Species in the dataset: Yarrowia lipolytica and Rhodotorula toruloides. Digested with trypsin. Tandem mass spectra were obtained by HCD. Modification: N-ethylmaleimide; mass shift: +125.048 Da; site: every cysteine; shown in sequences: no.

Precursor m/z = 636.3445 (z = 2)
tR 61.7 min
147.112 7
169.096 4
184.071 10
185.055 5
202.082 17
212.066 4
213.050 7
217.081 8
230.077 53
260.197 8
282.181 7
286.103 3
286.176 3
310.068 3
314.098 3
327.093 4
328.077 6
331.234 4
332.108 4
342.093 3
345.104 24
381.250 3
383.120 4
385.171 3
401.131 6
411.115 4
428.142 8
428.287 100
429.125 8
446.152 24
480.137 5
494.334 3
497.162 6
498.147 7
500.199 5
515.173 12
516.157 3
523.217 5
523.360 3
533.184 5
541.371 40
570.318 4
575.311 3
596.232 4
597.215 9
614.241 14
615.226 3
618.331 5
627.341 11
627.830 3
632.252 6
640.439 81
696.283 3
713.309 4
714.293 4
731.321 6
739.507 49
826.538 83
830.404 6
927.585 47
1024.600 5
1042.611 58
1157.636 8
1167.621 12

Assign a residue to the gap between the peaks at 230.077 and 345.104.
That is a gap of 115.027, so it matches aspartate (D) (residue mass 115.027).

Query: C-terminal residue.
It is lysine (K).

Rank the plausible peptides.
NDDTSVVLPALK
Estimated confidence: 0.99

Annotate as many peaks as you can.
428.287 = y4 | 826.538 = y8 | 640.439 = y6 | 1042.611 = y10 | 230.077 = b2 | 739.507 = y7 | 927.585 = y9 | 541.371 = y5 | 446.152 = b4 | 345.104 = b3 | 202.082 = a2 | 614.241 = b6-H2O | 515.173 = b5-H2O | 627.341 = precursor-H2O²⁺ | 217.081 = internal DT | 429.125 = b4-NH3 | 1157.636 = y11 | 428.142 = b4-H2O | 260.197 = y2 | 213.050 = b2-NH3 | 282.181 = internal LPA | 147.112 = y1 | 328.077 = b3-NH3 | 731.321 = b7 | 632.252 = b6 | 533.184 = b5 | 1024.600 = y10-H2O | 332.108 = internal DDT | 169.096 = internal PA | 327.093 = b3-H2O | 212.066 = b2-H2O | 713.309 = b7-H2O | 570.318 = y11-H2O²⁺ | 714.293 = b7-NH3 | 331.234 = y3 | 381.250 = internal VLPA | 314.098 = internal DDT-H2O | 615.226 = b6-NH3 | 516.157 = b5-NH3 | 627.830 = precursor-NH3²⁺ | 286.176 = internal SVV

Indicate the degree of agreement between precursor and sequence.
That is an error of -1.9 ppm, since the calculated m/z is 636.3457.

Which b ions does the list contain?
b2, b3, b4, b5, b6 and b7.

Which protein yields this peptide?
Proteophosphoglycan ppg4 (AAT19DRAFT_11672, A0A2S9ZW92, Rhodotorula toruloides), residues 202 to 213; it is shared, with other genes numbering 3.